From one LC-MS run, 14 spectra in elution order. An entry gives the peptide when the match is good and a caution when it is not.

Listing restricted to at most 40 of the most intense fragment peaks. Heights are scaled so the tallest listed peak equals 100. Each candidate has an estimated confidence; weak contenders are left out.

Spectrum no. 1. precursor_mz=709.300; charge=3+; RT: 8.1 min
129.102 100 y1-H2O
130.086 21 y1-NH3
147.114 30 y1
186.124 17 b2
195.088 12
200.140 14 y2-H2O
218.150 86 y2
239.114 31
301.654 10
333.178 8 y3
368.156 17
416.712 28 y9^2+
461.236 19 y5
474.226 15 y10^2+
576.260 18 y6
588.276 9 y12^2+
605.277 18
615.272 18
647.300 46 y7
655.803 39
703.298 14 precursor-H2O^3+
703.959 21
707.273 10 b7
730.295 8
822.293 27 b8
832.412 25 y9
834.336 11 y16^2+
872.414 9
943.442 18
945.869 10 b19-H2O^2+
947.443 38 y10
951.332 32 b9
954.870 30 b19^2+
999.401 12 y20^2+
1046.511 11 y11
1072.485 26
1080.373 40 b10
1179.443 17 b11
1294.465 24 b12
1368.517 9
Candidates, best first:
1. KGTGDC[+58.0055]SDEEVDGKADGADAK: 90%

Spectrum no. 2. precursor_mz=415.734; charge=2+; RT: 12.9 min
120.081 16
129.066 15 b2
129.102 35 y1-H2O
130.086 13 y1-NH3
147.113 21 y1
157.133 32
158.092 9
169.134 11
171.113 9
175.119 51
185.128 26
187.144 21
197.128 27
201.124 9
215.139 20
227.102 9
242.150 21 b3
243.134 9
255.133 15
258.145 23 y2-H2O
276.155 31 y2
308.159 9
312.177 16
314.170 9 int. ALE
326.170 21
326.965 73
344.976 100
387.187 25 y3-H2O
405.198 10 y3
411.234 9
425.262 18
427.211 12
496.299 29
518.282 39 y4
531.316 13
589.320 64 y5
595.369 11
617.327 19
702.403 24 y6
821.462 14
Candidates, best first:
1. GALALEEK: 95%
Order not fixed by the main ion series: G1-A2
Likely interfering peptide: TPVEPEVAIHR (3+, m/z 416.56): 175.119 -> y1, 312.177 -> y2, 425.262 -> y3, 496.299 -> y4, 595.369 -> y5, 821.462 -> y7

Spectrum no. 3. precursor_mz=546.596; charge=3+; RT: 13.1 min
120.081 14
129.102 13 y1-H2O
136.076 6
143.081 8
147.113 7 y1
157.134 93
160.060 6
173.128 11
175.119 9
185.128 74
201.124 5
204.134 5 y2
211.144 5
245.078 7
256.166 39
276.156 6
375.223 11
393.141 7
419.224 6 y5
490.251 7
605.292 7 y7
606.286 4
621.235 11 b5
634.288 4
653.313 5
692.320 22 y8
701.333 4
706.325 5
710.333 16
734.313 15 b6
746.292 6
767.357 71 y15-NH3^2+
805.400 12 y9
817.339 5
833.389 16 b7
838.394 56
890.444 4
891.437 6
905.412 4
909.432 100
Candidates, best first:
1. SRDTC[+58.0055]IVISGESGAGK: 90%
Likely interfering peptide: ALAAGGYDVEK (2+, m/z 547.28): 185.128 -> b2, 256.166 -> b3, 276.156 -> y2, 375.223 -> y3, 490.251 -> y4, 653.313 -> y5, 710.333 -> y6, 838.394 -> y8, 909.432 -> y9

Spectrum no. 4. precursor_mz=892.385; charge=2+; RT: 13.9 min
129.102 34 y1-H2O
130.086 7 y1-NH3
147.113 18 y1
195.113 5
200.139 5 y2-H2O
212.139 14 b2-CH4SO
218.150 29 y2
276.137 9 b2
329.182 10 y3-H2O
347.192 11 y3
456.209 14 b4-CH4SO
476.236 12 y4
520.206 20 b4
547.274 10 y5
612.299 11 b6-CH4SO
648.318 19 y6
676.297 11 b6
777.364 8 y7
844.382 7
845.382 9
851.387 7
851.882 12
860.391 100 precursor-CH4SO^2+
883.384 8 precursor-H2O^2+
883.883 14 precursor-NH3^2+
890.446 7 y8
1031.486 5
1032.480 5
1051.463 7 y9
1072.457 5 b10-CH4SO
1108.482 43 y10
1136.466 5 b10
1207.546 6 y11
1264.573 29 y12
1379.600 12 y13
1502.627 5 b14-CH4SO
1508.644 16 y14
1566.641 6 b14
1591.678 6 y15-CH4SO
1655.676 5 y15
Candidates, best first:
1. KM[+15.9949]EDGVGC[+58.0055]LETAEEAK: 90%

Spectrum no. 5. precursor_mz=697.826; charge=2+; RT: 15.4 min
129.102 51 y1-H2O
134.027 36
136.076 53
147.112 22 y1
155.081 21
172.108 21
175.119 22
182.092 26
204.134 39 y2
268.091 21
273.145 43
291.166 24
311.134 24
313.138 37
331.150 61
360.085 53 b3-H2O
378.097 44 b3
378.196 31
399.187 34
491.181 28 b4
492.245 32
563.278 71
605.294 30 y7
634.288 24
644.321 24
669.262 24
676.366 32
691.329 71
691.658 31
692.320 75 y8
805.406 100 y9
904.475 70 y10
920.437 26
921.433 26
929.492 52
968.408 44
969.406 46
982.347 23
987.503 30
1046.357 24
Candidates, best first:
1. DTC[+58.0055]IVISGESGAGK: 90%
Likely interfering peptide: QAQQERDELADEIANSSGK (3+, m/z 697.00): 291.166 -> y3, 378.196 -> y4, 492.245 -> y5, 563.278 -> y6, 676.366 -> y7, 920.437 -> y9

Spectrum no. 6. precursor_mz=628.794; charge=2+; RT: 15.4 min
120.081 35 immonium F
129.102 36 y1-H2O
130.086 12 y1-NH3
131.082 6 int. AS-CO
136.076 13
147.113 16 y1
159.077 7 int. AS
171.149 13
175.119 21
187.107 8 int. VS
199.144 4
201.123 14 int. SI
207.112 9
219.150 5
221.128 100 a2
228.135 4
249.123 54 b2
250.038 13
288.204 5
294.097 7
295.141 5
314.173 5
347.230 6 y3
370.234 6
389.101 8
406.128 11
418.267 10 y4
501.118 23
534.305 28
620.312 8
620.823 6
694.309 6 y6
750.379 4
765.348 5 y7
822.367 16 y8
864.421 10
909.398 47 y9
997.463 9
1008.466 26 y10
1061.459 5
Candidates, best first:
1. TFVSGAC[+58.0055]DASIK: 90%

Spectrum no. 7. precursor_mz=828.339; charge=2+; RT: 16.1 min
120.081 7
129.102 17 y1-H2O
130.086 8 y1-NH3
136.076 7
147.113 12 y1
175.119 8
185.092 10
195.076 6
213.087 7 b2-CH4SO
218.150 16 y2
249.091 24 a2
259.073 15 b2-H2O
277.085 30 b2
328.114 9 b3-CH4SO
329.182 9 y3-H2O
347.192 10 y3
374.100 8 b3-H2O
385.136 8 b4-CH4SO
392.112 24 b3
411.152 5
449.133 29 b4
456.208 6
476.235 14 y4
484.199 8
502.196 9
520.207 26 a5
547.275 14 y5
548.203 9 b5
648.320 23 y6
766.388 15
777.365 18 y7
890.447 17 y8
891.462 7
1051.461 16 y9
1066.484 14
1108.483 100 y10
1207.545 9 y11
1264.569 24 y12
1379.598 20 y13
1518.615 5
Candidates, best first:
1. M[+15.9949]EDGVGC[+58.0055]LETAEEAK: 90%

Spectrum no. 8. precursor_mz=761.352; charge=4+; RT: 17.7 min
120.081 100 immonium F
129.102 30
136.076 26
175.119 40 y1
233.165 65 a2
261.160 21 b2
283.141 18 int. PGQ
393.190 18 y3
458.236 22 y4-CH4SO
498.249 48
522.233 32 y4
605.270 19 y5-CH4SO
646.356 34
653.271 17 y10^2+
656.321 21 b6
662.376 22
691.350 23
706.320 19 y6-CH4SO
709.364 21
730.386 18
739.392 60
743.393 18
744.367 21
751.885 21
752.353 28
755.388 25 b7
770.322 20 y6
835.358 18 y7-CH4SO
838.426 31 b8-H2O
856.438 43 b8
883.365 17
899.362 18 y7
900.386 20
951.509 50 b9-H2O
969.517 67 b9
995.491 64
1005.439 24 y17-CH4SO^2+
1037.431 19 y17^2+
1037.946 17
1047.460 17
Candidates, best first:
1. FLSNGHVTIPGQQDKDMFQETM[Oxidation]EAM[Oxidation]R: 55%
2. FLSNGHVTIPGQQDKDM[Oxidation]FQETMEAM[Oxidation]R: 35%
These differ only in where the modification sits.

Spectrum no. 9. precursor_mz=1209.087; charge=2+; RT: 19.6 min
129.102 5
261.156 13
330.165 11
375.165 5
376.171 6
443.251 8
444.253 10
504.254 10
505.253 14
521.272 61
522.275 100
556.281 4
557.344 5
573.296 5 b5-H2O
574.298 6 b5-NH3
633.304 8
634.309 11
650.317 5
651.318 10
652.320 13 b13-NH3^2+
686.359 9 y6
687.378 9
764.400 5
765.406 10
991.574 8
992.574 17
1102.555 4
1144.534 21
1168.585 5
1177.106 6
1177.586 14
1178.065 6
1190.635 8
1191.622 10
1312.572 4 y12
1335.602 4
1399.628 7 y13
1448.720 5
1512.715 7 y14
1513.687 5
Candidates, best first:
1. KDLYANTVLSGGTTM[Oxidation]YPDIADR: 60%

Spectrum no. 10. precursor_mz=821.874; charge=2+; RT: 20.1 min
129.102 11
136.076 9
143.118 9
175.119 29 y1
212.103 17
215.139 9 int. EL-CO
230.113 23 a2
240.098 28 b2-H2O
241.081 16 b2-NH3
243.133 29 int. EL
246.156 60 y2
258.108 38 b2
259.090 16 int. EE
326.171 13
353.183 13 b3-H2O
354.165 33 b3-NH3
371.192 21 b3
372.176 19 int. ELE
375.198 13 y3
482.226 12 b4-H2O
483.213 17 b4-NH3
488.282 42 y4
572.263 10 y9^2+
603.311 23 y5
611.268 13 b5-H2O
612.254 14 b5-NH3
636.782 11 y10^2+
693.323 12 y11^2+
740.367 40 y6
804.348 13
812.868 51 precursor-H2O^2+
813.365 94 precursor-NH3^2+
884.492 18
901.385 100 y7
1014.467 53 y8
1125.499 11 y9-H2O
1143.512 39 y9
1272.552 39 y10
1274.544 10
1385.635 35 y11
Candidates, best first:
1. QELEEIC[+58.0055]HDLEAR: 90%

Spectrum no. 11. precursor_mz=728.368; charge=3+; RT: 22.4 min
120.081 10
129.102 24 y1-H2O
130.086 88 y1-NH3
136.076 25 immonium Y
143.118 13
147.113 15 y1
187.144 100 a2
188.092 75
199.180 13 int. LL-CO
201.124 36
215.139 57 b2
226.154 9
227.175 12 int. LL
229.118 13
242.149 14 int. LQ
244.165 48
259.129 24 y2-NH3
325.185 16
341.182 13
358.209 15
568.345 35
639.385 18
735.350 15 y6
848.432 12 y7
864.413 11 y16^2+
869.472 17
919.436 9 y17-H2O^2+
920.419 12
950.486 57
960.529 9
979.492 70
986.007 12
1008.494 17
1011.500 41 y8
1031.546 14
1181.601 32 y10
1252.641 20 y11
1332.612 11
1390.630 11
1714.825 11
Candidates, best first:
1. TLLQGSGC[+58.0055]LAGIYLEDSKEK: 90%

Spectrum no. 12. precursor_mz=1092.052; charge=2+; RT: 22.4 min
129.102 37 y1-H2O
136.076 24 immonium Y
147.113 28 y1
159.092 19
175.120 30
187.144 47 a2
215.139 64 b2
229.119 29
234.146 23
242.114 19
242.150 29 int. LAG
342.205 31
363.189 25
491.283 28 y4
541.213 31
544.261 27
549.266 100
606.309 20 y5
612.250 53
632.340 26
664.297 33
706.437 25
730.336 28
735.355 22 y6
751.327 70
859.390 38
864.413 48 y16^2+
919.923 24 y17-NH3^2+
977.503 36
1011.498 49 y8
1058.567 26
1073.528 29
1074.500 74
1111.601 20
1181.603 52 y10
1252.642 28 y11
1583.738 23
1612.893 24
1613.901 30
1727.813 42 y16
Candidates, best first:
1. TLLQGSGC[+58.0055]LAGIYLEDSKEK: 90%

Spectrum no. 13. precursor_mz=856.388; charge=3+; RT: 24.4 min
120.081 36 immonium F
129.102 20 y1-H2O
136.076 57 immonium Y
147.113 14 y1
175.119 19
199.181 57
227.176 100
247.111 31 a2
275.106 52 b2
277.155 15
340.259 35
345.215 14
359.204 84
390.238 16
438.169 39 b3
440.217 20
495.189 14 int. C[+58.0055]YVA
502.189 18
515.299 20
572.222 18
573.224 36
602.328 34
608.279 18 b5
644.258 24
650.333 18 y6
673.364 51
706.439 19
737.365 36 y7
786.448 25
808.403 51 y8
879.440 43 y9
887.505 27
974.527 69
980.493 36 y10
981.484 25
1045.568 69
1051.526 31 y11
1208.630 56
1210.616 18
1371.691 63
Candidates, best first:
1. LC[+58.0055]YVALDFEQEM[+15.9949]ATAASSSSLEK: 90%

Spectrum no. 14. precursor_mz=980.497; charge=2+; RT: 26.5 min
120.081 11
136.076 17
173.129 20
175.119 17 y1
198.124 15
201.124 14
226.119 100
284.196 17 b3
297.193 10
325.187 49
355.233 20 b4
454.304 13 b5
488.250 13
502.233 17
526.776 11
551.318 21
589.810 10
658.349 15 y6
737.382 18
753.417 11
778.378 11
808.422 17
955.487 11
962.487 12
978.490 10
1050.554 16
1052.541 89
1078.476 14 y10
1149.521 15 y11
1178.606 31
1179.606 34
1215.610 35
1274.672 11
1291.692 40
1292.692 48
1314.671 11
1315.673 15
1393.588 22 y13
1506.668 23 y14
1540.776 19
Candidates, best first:
1. GILAVLDEAC[+58.0055]STAGPITDR: 90%

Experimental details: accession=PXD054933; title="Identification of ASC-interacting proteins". organism=Mus musculus. Immunoprecipitation-mass spectrometry with an anti-ASC antibody was used to find proteins that interact with ASC during NLRP3 inflammasome stimulation. Wild-type and Asc knockout mouse bone marrow-derived macrophages were stimulated with LPS and ATP. The knockout IP serves as the background control. The proteins had been digested by trypsin. Measured on Q Exactive HF (HCD).